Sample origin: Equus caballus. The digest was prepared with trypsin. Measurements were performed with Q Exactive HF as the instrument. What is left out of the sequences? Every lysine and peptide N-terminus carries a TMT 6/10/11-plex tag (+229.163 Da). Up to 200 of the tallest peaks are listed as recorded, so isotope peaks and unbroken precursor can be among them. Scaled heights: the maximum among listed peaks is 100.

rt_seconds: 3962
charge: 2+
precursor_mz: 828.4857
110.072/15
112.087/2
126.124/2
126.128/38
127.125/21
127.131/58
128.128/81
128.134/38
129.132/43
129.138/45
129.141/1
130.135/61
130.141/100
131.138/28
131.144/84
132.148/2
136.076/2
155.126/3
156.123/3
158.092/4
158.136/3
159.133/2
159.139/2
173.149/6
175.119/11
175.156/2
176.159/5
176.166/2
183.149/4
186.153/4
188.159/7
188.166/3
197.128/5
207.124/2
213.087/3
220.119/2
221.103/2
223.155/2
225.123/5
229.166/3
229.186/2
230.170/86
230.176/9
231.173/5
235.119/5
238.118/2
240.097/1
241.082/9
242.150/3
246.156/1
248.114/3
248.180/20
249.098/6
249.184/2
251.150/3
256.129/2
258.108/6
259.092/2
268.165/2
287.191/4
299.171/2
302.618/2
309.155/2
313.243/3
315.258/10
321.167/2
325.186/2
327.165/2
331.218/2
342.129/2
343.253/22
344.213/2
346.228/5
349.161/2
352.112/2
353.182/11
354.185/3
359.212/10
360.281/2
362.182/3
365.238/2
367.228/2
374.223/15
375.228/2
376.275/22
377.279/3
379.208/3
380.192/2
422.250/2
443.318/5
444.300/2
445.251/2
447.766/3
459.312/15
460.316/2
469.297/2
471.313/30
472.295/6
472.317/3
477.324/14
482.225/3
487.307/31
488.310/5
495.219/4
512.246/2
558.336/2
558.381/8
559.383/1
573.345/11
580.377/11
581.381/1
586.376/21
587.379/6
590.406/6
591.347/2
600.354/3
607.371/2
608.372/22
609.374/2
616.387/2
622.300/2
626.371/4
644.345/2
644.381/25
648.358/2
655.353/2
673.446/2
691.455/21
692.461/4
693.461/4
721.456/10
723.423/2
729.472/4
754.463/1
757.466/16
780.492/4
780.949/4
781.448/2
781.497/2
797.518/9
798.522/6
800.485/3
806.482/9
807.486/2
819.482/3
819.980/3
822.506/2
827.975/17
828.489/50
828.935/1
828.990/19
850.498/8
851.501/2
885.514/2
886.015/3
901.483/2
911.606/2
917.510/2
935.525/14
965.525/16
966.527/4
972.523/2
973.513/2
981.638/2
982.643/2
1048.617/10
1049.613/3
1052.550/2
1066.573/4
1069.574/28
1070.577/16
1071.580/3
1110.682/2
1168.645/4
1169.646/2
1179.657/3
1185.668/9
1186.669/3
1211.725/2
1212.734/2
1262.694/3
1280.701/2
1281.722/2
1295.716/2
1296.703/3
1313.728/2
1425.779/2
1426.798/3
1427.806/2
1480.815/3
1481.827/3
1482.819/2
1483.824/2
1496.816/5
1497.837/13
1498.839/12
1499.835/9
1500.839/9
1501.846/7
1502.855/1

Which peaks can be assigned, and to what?
130.141: reporter ion; 230.170: tag ion; 131.144: reporter ion; 128.128: reporter ion; 130.135: reporter ion; 127.131: reporter ion; 828.489: prec(2+); 129.138: reporter ion; 129.132: reporter ion; 128.134: reporter ion; 126.128: reporter ion; 471.313: b_2; 131.138: reporter ion; 608.372: b_3; 376.275: y_1; 343.253: b_1; 691.455: y_4; 127.125: reporter ion; 828.990: prec(2+)+i; 965.525: b_6; 110.072: imm H; 459.312: y_2-H2O; 477.324: y_2; 935.525: y_6; 580.377: a_3; 315.258: a_1; 721.456: b_4; 1048.617: y_7; 1185.668: y_8; 806.482: y_5; 850.498: b_5; 590.406: y_3; 443.318: a_2; 231.173: tag ion+i; 1168.645: y_8-NH3; 692.461: y_4+i; 495.219: int HLED; 1066.573: b_7; 693.461: a_4; 966.527: b_6+i; 362.182: int HLE-H2O; 1296.703: y_9-NH3; 377.279: y_1+i; 1179.657: b_8; 819.482: prec-H2O(2+); 819.980: prec-H2O(2+)+i; 379.208: int QHL; 1262.694: b_9-H2O; 1186.669: y_8+i; 472.317: b_2+i; 1049.613: y_7+i; 1169.646: y_8-NH3+i; 609.374: b_3+i; 917.510: y_6-H2O; 1313.728: y_9; 648.358: y_9-H2O(2+); 460.316: y_2-H2O+i; 1280.701: b_9; 1295.716: y_9-H2O; 591.347: b_3-NH3; 807.486: y_5+i; 132.148: reporter ion+i; 380.192: int HLE; 851.501: b_5+i; 673.446: y_4-H2O; 126.124: reporter ion; 822.506: a_5; 581.381: a_3+i; 129.141: reporter ion

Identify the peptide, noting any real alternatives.
LQHLEDTLTK (0.99)

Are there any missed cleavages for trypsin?
None.